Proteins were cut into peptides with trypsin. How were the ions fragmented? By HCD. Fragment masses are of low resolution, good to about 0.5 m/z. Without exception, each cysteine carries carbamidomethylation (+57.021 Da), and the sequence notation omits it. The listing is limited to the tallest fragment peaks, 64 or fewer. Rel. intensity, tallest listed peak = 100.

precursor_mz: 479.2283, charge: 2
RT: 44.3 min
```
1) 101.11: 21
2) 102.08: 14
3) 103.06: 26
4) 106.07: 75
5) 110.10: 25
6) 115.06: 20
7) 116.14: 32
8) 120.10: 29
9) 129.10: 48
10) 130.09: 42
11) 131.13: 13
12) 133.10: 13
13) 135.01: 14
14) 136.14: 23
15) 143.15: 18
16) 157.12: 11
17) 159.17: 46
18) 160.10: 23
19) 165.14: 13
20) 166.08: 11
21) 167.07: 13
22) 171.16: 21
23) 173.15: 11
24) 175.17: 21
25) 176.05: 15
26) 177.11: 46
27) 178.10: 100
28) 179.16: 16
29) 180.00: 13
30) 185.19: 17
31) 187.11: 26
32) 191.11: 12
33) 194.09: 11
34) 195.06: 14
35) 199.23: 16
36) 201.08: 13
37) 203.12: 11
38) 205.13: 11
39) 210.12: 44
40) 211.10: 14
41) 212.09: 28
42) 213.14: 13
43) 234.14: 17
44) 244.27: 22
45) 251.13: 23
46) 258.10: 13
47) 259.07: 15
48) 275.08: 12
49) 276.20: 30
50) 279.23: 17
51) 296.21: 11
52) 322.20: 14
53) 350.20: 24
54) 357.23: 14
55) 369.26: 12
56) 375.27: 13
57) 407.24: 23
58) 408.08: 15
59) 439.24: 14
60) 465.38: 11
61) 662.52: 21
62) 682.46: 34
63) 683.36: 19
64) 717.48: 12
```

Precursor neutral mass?
Taking the proton mass 1.00728 off the m/z and then multiplying by 2 gives 956.442 Da.

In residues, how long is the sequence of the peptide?
The peptide is 8 residues long.

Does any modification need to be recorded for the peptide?
Yes. On the peptide: oxidation on M1.

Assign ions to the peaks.
106.07,y_1 +S
177.11,y_2 +A
682.46,y_6
439.24,b_3 +M[Oxidation]KY
259.07,b_2-NH3
120.10,a_1
258.10,b_2-H2O or y_3-H2O
276.20,y_3 or b_2
136.14,imm Y
159.17,imm W
683.36,y_6 M+1

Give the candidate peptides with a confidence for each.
{"M[Oxidation]KYWGVAS": 0.98}

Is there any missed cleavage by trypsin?
1, after K2.

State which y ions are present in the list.
y1, y2 and y6.

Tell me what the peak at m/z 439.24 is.
The ion b_3 gives the peak at m/z 439.24; it corresponds to the first 3 residues (MKY), charge 1+.